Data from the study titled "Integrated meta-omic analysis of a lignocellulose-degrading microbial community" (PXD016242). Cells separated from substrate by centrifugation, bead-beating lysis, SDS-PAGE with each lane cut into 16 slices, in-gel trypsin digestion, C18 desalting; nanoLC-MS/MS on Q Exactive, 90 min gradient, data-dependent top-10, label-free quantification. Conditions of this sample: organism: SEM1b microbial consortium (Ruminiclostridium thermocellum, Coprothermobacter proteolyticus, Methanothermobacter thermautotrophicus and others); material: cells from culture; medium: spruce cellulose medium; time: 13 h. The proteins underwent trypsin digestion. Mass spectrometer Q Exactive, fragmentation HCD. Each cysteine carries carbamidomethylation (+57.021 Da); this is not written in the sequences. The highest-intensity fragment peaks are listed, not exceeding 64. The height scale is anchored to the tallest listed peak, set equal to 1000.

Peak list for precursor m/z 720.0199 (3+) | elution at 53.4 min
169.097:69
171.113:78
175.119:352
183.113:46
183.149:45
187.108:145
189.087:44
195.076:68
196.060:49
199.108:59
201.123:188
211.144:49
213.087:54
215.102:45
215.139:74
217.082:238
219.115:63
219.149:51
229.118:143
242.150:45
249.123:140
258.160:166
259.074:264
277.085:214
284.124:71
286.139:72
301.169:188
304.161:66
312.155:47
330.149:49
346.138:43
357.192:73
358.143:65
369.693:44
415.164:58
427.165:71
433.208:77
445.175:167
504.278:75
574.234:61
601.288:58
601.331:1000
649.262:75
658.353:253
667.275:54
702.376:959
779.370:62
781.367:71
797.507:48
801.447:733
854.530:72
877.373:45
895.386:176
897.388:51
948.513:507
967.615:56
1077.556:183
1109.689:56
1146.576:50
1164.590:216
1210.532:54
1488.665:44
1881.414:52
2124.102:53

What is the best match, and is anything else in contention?
EM[Oxidation]VSFGLDVSEFVTPTVER (confidence 99%)

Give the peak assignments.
{"169.10": "VS-H2O internal", "171.11": "GL internal", "175.12": "y(1)", "183.11": "VT-H2O internal", "187.11": "VS internal", "189.09": "SE-CO internal", "199.11": "TP internal", "201.12": "VT internal", "213.09": "b(2)-CH4SO", "215.10": "DV internal", "217.08": "SE internal", "229.12": "LD internal", "259.07": "b(2)-H2O", "277.09": "b(2)", "286.14": "GLD internal", "301.17": "y(5) 2+", "304.16": "y(2)", "312.16": "b(3)-CH4SO", "358.14": "b(3)-H2O", "433.21": "FGLD internal", "445.18": "b(4)-H2O", "504.28": "y(4)", "601.33": "y(5)", "649.26": "b(6)-H2O", "667.28": "b(6)", "702.38": "y(6)", "801.45": "y(7)", "877.37": "b(8)-H2O", "895.39": "b(8)", "948.51": "y(8)", "1077.56": "y(9)", "1146.58": "y(10)-H2O", "1164.59": "y(10)", "1210.53": "b(11)"}

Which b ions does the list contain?
b2, b6, b8 and b11.

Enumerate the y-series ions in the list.
y1, y2, y4, y5, y6, y7, y8, y9 and y10.

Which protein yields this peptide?
Phosphopantetheine adenylyltransferase (coaD, B5Y7V9, Coprothermobacter proteolyticus), residues 136 to 154.